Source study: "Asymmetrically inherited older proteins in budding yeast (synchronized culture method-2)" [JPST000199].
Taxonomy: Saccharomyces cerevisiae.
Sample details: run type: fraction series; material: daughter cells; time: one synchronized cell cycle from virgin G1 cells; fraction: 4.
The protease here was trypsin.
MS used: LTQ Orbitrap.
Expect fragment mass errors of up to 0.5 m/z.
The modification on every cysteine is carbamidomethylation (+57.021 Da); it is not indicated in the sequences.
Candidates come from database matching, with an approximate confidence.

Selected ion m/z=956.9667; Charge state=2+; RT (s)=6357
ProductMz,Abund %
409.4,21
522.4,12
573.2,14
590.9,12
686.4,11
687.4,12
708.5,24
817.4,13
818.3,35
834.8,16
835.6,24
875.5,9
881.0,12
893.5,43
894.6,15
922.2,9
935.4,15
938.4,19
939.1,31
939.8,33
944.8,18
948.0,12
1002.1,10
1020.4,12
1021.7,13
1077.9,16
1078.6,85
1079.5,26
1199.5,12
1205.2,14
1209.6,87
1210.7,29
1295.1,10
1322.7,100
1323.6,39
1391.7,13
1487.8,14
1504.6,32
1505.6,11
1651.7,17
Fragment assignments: 409.4 = y3 +FDK, 522.4 = y4 +I, 708.5 = y5 +W, 893.5 = y7 +GQ, 1021.7 = y8 +Q, 1078.6 = y9 +G, 1209.6 = y10 +M, 1322.7 = y11 +I, 835.6 = b7, 1020.4 = b9 +GQ, 1391.7 = b12 +GQW, 1504.6 = b13 +I, 1651.7 = b14 +F, 573.2 = b5-H2O, 686.4 = b6-H2O, 687.4 = b6-NH3, 817.4 = b7-H2O, 1487.8 = b13-NH3, 875.5 = b8-NH3 or y7-H2O, 948.0 = precursor-H2O++, 894.6 = y7 iso1, 1079.5 = y9 iso1, 1210.7 = y10 iso1, 1323.6 = y11 iso1, 1505.6 = b13 iso1
Proposed peptide: FENSIIMGQGQWIFDK, 0.99
Modifications: none
Formula: C88H129N21O25S
Precursor mass error: -0.0 ppm
Cleavages seen: 9 of 15
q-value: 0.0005
Source protein: AP-3 complex subunit mu (APM3, P38153)